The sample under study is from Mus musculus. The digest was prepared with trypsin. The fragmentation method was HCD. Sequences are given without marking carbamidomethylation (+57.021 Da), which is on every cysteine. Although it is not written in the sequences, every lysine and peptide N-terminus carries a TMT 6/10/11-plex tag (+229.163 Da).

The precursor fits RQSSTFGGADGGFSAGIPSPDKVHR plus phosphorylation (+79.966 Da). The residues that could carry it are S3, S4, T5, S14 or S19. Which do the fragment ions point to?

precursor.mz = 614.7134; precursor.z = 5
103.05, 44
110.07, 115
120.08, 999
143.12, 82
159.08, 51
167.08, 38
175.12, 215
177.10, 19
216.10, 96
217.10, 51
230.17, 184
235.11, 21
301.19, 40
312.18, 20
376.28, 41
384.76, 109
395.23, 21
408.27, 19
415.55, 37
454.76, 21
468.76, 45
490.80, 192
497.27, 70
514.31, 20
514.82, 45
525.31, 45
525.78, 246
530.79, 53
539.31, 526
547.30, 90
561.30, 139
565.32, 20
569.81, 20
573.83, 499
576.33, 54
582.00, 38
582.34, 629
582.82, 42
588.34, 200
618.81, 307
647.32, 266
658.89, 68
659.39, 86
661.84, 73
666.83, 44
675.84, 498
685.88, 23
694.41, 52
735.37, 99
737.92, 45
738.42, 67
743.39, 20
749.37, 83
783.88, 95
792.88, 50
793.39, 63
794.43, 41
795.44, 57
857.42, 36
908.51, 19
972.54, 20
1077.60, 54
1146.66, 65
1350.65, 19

Answer: S19 (RQSSTFGGADGGFSAGIPS[Phospho]PDKVHR). The ions y8^3+ at 415.55, y11^2+ at 743.39 and b14^2+ at 792.88 fit S19 and not S14. The ions b10^2+ at 618.81, b11^2+ at 647.32 and b12^2+ at 675.84 fit S19 and not T5. Agreement with b10^2+ at 618.81, b11^2+ at 647.32 and b12^2+ at 675.84 is found for S19 but not for S4.

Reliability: very strong
Fragment assignments: 175.12 y1, 312.18 y2, 384.76 y4^2+, 490.80 y6^2+, 415.55 y8^3+, 743.39 y11^2+, 301.19 b3^2+, 395.23 b5^2+, 468.76 b6^2+, 497.27 b7^2+, 525.78 b8^2+, 561.30 b9^2+, 618.81 b10^2+, 647.32 b11^2+, 1350.65 b12, 675.84 b12^2+, 749.37 b13^2+, 792.88 b14^2+, 525.31 y7-H3PO4^2+, 1146.66 y8-H3PO4, 573.83 y8-H3PO4^2+, 658.89 y10-H3PO4^2+, 694.41 y11-H3PO4^2+, 737.92 y12-H3PO4^2+, 666.83 b12-H2O^2+, 783.88 b14-H2O^2+, 159.08 SA internal, 216.10 QS internal, 217.10 FS-H2O internal, 235.11 FS internal, 110.07 imm. H, 120.08 imm. F, 230.17 cleaved tag, 659.39 y10-H3PO4^2+ 13C, 738.42 y12-H3PO4^2+ 13C, 793.39 b14^2+ 13C